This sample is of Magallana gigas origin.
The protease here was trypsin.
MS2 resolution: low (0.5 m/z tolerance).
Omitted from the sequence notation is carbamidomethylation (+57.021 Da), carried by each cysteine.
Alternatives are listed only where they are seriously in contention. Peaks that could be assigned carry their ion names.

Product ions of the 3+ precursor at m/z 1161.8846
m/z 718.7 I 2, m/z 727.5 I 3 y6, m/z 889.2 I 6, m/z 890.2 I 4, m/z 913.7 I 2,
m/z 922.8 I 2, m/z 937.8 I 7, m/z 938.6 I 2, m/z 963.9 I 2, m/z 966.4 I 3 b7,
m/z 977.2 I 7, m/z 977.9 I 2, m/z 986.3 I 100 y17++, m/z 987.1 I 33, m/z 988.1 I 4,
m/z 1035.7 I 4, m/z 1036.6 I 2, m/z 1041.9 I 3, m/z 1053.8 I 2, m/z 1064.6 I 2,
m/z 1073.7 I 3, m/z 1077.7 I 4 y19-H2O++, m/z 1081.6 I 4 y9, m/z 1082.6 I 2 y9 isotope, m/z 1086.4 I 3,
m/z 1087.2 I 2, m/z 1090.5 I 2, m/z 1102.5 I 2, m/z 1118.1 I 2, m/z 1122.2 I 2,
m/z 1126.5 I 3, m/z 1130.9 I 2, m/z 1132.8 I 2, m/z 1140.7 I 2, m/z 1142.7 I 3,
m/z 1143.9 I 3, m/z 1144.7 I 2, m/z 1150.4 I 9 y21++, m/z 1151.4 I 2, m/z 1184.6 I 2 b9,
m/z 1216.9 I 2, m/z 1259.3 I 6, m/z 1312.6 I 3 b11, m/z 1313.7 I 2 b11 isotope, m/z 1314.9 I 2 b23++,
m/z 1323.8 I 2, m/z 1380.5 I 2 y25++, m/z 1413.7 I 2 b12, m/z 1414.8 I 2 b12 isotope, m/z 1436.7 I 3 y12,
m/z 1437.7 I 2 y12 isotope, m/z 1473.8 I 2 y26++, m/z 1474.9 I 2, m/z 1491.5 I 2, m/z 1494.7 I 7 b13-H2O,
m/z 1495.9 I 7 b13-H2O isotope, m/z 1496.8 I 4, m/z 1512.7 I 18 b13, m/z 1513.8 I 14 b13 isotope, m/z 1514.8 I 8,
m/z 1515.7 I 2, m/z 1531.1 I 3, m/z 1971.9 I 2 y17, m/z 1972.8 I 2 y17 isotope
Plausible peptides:
* FFKDWLESMGATVPPPN[+0.9840]EPEEPKEPQPEEK (probable, 85%)
Modifications: deamidation on N17 | Calculated monoisotopic mass: 3482.6228 Da | Precursor error: +2.6 ppm | Intensity explained: 57% | Backbone bonds with an ion: 11 of 29 | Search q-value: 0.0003 | Measured neutral mass: 3482.632 Da